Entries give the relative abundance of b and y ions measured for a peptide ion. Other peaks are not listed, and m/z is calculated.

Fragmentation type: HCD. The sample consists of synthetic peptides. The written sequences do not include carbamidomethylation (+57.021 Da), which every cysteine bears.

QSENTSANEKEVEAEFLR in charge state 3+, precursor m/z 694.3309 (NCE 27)
- 175.119 | 12 [y1]
- 216.098 | 44 [b2]
- 345.140 | 8 [b3]
- 435.271 | 20 [y3]
- 560.803 | 16 [y9²⁺]
- 564.314 | 20 [y4]
- 625.325 | 8 [y10²⁺]
- 635.351 | 52 [y5]
- 659.299 | 8 [b12²⁺]
- 682.346 | 48 [y11²⁺]
- 717.865 | 44 [y12²⁺]
- 761.381 | 100 [y13²⁺]
- 764.394 | 76 [y6]
- 811.905 | 52 [y14²⁺]
- 863.462 | 36 [y7]
- 868.926 | 48 [y15²⁺]
- 933.447 | 68 [y16²⁺]
- 976.963 | 32 [y17²⁺]
- 992.505 | 40 [y8]
- 1120.600 | 8 [y9]

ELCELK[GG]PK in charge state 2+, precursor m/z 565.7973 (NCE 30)
- 147.113 | 31 [y1]
- 243.134 | 16 [b2]
- 244.166 | 100 [y2]
- 403.165 | 17 [b3]
- 444.734 | 51 [y6²⁺]
- 486.303 | 67 [y3]
- 501.276 | 10 [y7²⁺]
- 599.388 | 58 [y4]
- 645.291 | 27 [b5]
- 728.430 | 60 [y5]
- 888.461 | 93 [y6]

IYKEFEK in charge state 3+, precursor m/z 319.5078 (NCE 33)
- 147.113 | 100 [y1]
- 276.155 | 34 [y2]
- 277.155 | 5 [b2]
- 340.684 | 5 [y5²⁺]
- 422.216 | 4 [y6²⁺]
- 423.224 | 54 [y3]
- 552.266 | 70 [y4]
- 680.361 | 43 [y5]
- 681.361 | 16 [b5]